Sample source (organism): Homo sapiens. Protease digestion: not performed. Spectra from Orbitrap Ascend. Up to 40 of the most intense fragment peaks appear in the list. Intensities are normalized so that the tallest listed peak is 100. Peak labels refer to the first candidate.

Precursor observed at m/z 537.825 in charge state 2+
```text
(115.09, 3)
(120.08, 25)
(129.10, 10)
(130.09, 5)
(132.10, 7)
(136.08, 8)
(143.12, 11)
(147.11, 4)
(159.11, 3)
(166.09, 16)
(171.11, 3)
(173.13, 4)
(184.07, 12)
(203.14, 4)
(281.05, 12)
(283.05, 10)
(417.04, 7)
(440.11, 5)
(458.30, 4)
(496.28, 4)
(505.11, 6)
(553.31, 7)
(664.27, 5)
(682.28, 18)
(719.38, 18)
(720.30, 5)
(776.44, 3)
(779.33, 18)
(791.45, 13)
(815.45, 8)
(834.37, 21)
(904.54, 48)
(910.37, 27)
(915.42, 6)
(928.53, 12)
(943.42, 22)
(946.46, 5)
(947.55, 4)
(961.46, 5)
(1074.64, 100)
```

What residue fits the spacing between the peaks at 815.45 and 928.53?
Between the peaks lies a gap of 113.08, matching leucine or isoleucine (L/I), for which the residue mass is 113.08.

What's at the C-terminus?
Lysine, symbol K.

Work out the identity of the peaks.
120.08 -> imm F, 129.10 -> y1-H2O, 130.09 -> y1-NH3, 143.12 -> a2, 147.11 -> y1, 171.11 -> b2, 791.45 -> y6, 815.45 -> b7, 904.54 -> y7, 928.53 -> b8, 1074.64 -> precursor

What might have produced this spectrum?
#1 AVLNNRFIK | highly likely, 95%

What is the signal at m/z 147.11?
At m/z 147.11: y1, corresponding to the last residue (K), charge 1+.

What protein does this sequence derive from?
RNA-binding protein 26 (RBM26, Q5T8P6), residues 592 to 600.